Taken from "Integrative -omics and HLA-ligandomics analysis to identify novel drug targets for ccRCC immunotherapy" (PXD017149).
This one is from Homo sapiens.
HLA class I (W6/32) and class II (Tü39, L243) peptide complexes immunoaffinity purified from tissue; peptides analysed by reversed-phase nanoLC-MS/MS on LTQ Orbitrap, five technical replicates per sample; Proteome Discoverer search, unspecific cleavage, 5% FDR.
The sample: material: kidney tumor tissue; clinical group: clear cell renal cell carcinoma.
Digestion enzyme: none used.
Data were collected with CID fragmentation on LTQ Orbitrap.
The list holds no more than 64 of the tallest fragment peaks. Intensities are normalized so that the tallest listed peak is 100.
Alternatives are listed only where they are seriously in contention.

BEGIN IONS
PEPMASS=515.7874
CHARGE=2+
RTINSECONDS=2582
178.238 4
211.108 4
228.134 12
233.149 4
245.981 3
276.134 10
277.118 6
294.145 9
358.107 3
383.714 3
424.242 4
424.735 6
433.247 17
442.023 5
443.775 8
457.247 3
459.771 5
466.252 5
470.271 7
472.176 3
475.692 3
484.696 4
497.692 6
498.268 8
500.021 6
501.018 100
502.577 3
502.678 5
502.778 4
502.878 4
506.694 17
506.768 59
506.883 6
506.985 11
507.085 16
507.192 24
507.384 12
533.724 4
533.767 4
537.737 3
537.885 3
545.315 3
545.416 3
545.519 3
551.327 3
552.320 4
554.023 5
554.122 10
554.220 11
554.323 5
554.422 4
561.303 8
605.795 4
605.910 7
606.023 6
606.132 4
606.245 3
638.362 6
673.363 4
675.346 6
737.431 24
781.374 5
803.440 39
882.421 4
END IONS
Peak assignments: 294.145 y2, 561.303 y5, 675.346 y6, 803.440 y7, 466.252 y8++, 228.134 b2, 470.271 b4, 638.362 b6, 737.431 b7, 433.247 b8++, 276.134 y2-H2O, 277.118 y2-NH3, 211.108 b2-NH3, 424.242 b8-H2O++, 424.735 b8-NH3++
Best match: VQKNPAVQF
Probability: 99%
Elemental formula: C47H75N13O13
Calculated mass: 1029.5607 Da
Explained intensity: 28%
Backbone bonds with an ion: 7 of 8
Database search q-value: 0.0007
Protein's organism: Homo sapiens
Precursor neutral mass: 1029.560 Da
Order not fixed by the main ion series: P5-A6